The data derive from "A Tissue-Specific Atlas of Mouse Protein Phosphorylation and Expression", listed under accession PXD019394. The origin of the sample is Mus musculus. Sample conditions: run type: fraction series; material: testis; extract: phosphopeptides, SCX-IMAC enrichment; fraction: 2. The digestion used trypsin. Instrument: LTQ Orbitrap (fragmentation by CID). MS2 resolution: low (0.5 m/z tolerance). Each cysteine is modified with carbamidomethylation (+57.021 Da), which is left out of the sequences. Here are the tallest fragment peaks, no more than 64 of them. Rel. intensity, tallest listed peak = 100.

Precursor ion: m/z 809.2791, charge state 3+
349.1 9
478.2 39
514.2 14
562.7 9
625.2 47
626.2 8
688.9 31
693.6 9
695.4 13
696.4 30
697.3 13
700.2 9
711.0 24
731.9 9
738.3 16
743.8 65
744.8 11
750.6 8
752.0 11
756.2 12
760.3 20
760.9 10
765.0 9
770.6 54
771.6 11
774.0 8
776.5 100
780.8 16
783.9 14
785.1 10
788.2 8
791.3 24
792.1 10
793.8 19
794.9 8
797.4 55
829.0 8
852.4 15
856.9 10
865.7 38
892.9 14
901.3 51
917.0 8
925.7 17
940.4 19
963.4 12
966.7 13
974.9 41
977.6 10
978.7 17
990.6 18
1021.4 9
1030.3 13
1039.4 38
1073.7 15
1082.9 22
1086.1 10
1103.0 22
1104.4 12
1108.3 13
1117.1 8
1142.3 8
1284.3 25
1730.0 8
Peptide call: Y[+79.9663]AEIS[+79.9663]SDEDNDSDEAFESSR
ID confidence: possible
Also possible: Y[+79.9663]AEISS[+79.9663]DEDNDSDEAFESSR, unlikely; YAEIS[+79.9663]S[+79.9663]DEDNDSDEAFESSR, unlikely
Same sequence; the site is what is uncertain.
From protein: Nipped-B-like protein (Nipbl, Q6KCD5)
Species: Mus musculus
Neutral mass: 2424.815 Da
Peak annotations, taking the likeliest candidate:
349.1 9 y3 or y6^2+
478.2 39 y4
514.2 14 y9^2+
562.7 9 y10-H2O^2+
625.2 47 y5
626.2 8 unknown
688.9 31 unknown
693.6 9 unknown
695.4 13 unknown
696.4 30 y6
697.3 13 y6 13C
700.2 9 b11^2+
711.0 24 unknown
731.9 9 unknown
738.3 16 unknown
743.8 65 b12^2+
744.8 11 unknown
750.6 8 y13^2+
752.0 11 unknown
756.2 12 unknown
760.3 20 unknown
760.9 10 unknown
765.0 9 unknown
770.6 54 unknown
771.6 11 unknown
774.0 8 unknown
776.5 100 precursor-H3PO4^3+
780.8 16 unknown
783.9 14 unknown
785.1 10 unknown
788.2 8 unknown
791.3 24 unknown
792.1 10 unknown
793.8 19 unknown
794.9 8 unknown
797.4 55 unknown
829.0 8 unknown
852.4 15 unknown
856.9 10 b14-H2O^2+
865.7 38 b14^2+
892.9 14 unknown
901.3 51 b15^2+
917.0 8 unknown
925.7 17 unknown
940.4 19 y8
963.4 12 unknown
966.7 13 unknown
974.9 41 b16^2+
977.6 10 unknown
978.7 17 unknown
990.6 18 b17-H3PO4^2+
1021.4 9 unknown
1030.3 13 b17-H2O^2+
1039.4 38 b17^2+
1073.7 15 unknown
1082.9 22 b18^2+ or y19-H2O^2+
1086.1 10 unknown
1103.0 22 unknown
1104.4 12 unknown
1108.3 13 unknown
1117.1 8 unknown
1142.3 8 unknown
1284.3 25 b10
1730.0 8 unknown